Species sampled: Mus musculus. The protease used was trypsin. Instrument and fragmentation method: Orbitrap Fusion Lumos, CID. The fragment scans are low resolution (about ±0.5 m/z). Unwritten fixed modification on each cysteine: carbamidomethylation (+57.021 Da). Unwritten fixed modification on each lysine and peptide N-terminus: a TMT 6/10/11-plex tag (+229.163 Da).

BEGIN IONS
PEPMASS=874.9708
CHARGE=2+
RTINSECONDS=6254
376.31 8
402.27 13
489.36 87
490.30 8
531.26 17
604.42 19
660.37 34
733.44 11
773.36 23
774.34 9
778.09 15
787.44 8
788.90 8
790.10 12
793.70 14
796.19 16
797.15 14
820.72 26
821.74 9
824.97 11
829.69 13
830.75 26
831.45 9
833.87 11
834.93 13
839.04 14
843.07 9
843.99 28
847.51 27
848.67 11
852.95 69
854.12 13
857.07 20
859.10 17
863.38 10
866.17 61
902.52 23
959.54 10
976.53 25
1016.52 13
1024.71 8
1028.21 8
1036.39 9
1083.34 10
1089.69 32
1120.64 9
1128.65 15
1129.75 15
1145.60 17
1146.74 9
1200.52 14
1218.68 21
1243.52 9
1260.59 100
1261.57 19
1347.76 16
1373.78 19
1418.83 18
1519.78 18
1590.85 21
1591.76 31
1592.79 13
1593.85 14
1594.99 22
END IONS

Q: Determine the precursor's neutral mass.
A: The neutral mass is 1747.927 Da, from (m/z − 1.00728) × 2.

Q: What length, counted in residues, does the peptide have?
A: The peptide is 11 residues long.

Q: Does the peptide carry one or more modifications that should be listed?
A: Negative.

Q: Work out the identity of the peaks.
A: y1 376.31 | y2 489.36 | y3 604.42 | y4 733.44 | y5 847.51 | y6 976.53 | y7 1089.69 | y8 1218.68 | y9 1347.76 | y10 1418.83 | b2 402.27 | b3 531.26 | b4 660.37 | b5 773.36 | b6 902.52 | b7 1016.52 | b8 1145.60 | b9 1260.59 | b10 1373.78 | y6-NH3 959.54 | b8-NH3 1128.65 | b9-NH3 1243.52 | prec-H2O++ 866.17 | y2 13C 490.30 | b5 13C 774.34 | y5 13C 848.67 | b8 13C 1146.74 | b9 13C 1261.57

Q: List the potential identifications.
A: TAEELENEDLK (confidence 99%)

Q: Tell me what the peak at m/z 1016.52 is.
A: Ion b7 is the peak at m/z 1016.52: the first 7 residues (TAEELEN), charge 1+.

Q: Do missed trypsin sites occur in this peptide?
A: None.

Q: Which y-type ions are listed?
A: y1, y2, y3, y4, y5, y6, y7, y8, y9 and y10.